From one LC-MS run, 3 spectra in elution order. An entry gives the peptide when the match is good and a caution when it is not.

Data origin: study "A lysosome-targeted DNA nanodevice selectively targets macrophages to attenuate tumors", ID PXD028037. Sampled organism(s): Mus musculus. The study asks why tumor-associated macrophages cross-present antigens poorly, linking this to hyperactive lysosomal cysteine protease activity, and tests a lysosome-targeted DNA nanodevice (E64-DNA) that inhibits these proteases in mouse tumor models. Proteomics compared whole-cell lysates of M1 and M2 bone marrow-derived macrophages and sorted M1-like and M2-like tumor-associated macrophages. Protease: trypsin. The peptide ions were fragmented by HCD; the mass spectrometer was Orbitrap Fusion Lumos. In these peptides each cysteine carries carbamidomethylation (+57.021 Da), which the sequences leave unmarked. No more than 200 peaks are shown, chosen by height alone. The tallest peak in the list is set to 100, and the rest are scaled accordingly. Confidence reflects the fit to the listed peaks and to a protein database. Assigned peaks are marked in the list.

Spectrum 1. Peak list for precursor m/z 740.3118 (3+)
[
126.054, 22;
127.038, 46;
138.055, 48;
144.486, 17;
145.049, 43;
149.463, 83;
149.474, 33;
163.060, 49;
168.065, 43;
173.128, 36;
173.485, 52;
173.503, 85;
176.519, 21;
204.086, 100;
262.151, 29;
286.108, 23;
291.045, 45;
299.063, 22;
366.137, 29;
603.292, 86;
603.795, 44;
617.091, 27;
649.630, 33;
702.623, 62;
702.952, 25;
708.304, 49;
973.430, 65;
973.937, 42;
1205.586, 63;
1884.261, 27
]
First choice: not identified

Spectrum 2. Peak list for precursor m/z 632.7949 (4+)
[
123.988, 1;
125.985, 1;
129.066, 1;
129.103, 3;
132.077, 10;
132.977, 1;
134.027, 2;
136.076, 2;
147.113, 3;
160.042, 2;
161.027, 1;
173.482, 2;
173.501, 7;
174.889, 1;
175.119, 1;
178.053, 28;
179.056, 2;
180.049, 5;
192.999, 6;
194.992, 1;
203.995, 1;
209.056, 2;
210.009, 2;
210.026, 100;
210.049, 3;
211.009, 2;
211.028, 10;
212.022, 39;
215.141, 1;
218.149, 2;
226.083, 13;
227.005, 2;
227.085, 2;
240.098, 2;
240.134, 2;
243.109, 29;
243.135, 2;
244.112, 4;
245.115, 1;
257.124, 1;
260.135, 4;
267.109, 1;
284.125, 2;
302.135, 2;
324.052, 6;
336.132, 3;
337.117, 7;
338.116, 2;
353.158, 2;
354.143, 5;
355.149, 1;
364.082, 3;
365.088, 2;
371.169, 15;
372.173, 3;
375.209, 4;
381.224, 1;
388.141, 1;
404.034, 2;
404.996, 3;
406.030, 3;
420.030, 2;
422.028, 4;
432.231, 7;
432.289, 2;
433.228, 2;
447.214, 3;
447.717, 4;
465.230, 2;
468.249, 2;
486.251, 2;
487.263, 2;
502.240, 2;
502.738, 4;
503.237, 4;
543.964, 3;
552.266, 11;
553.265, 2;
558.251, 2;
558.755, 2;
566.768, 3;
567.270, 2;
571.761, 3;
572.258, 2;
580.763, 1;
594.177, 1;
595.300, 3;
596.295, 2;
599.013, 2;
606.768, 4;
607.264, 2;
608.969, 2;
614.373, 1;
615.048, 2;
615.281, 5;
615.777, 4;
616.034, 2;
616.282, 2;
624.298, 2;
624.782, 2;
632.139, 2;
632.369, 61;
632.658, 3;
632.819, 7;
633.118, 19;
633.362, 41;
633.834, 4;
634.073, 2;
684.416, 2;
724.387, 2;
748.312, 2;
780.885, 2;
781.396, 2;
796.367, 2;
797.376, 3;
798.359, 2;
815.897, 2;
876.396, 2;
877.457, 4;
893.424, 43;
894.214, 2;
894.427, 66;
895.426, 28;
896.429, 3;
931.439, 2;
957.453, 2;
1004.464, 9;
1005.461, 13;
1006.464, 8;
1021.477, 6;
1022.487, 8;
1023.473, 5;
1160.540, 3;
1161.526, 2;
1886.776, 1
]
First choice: no peptide assigned

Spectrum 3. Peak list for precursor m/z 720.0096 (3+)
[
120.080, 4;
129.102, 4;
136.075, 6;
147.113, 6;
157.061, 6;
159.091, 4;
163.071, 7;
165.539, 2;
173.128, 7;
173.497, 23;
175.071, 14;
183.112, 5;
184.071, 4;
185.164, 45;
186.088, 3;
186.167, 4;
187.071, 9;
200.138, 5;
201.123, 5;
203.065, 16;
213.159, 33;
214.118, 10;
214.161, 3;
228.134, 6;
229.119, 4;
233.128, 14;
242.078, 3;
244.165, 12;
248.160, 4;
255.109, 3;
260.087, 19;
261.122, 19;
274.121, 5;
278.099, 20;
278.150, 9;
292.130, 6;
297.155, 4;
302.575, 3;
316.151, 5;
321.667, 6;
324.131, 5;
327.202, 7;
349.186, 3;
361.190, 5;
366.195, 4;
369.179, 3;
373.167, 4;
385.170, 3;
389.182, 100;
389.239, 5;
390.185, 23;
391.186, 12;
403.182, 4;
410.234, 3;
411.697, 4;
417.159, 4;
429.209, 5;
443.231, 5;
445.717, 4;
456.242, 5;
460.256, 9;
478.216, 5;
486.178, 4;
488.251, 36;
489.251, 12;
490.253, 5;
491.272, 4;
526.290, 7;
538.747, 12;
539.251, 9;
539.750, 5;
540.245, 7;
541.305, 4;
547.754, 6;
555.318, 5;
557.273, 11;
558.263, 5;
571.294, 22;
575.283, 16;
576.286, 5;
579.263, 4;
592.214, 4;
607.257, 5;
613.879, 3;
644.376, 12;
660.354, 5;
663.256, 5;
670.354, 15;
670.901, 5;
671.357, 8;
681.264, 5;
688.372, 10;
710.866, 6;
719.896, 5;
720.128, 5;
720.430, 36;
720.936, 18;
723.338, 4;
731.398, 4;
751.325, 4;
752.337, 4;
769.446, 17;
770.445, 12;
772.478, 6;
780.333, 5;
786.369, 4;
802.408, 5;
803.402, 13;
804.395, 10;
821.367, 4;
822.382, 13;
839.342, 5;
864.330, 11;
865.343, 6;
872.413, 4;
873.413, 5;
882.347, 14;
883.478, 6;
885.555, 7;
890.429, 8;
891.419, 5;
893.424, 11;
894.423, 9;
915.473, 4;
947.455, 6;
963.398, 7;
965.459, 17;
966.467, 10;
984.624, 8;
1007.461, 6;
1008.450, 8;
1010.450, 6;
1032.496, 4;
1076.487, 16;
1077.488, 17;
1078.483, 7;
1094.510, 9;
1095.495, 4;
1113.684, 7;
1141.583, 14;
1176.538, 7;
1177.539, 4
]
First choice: no reliable match